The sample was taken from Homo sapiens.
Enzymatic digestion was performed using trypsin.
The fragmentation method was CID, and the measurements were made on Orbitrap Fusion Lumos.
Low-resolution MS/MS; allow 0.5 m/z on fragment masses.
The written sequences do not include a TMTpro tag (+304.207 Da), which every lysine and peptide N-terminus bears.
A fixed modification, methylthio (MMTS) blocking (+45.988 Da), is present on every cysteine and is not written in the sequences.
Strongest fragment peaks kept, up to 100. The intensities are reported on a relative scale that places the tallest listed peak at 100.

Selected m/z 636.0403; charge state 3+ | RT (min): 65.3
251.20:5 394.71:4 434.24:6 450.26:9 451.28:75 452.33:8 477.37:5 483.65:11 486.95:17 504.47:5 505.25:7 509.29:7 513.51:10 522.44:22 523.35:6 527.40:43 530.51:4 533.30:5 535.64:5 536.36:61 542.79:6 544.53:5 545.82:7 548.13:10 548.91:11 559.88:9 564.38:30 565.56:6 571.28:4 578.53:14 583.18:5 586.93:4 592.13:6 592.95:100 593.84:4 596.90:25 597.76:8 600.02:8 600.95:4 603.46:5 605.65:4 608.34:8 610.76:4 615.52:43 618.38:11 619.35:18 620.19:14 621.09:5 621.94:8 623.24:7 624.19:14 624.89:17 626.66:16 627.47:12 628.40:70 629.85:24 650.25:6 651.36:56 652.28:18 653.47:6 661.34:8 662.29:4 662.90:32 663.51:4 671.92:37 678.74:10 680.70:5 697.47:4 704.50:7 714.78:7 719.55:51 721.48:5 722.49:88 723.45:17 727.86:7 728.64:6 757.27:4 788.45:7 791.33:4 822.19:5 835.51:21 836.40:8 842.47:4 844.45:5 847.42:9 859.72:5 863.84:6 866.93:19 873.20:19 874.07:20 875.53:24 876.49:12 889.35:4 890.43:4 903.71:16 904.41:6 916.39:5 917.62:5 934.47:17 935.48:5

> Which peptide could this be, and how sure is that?
1. EVQWSHLASLK (99%)

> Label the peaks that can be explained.
* 451.28 = y1
* 452.33 = y1 13C
* 486.95 = y6^2
* 505.25 = a2
* 527.40 = b6-H2O^2
* 533.30 = b2
* 536.36 = b6^2
* 564.38 = y2
* 565.56 = y2 13C
* 592.95 = b7^2
* 619.35 = b8-H2O^2
* 628.40 = b8^2
* 651.36 = y3
* 652.28 = y3 13C
* 661.34 = b3
* 662.29 = b3 13C
* 662.90 = b9-H2O^2
* 671.92 = b9^2
* 719.55 = b10-H2O^2
* 722.49 = y4
* 723.45 = y4 13C
* 835.51 = y5
* 836.40 = y5 13C
* 847.42 = b4
* 934.47 = b5
* 935.48 = b5 13C

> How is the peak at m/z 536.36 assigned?
The peak at m/z 536.36 belongs to b6^2, i.e. the first 6 residues (EVQWSH), charge 2+.

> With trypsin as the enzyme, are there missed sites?
Missed sites: 0.